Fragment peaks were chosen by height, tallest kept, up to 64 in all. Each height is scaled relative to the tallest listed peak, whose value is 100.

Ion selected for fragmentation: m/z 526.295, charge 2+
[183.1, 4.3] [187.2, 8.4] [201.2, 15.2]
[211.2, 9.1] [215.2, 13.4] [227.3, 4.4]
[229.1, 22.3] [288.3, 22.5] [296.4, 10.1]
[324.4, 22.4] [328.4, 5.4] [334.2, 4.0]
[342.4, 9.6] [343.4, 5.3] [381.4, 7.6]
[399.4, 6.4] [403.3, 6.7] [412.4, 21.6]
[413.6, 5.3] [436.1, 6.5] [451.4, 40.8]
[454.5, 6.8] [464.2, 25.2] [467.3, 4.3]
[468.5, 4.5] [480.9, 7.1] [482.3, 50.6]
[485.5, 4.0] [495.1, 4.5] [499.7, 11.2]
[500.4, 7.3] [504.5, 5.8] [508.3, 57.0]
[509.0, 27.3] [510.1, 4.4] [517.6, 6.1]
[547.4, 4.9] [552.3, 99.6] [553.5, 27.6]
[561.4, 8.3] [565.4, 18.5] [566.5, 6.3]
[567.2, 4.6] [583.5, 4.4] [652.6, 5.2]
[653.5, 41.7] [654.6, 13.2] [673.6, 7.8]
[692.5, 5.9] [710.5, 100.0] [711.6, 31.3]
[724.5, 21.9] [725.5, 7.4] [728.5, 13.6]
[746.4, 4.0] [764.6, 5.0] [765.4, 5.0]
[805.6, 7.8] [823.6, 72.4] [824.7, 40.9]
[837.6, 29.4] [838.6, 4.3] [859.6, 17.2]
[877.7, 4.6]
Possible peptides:
1. EVLGTTYLR | 99%
Modifications: none | Chemical formula: C47H78N12O15 | Calculated mass: 1050.5710 Da | Matched intensity: 65% | Protein: Glycosyl-phosphatidyl-inositol-anchored protein (693083, Q2F695) | Position in protein: 196-204 | Organism: Bombyx mori | Order not shown by the fragments: E1-V2
Labelled peaks: 288.3 y2 | 451.4 y3 | 552.3 y4 | 653.5 y5 | 710.5 y6 | 823.6 y7 | 412.4 y7^2 | 229.1 b2 | 342.4 b3 | 399.4 b4 | 500.4 b5 | 764.6 b7 | 877.7 b8 | 692.5 y6-H2O | 805.6 y7-H2O | 211.2 b2-H2O | 324.4 b3-H2O | 381.4 b4-H2O | 482.3 b5-H2O | 583.5 b6-H2O | 746.4 b7-H2O | 859.6 b8-H2O | 201.2 a2 | 553.5 y4 isotope | 654.6 y5 isotope | 711.6 y6 isotope | 824.7 y7 isotope

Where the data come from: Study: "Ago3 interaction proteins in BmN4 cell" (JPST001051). Sample species: Bombyx mori. Sample details: strain: BmN4; material: cell lysate; extract: anti-Ago3 immunoprecipitate. The digestion used trypsin. Instrument: LTQ Orbitrap Velos; fragmentation: CID. Fragment m/z values are accurate only to about 0.5.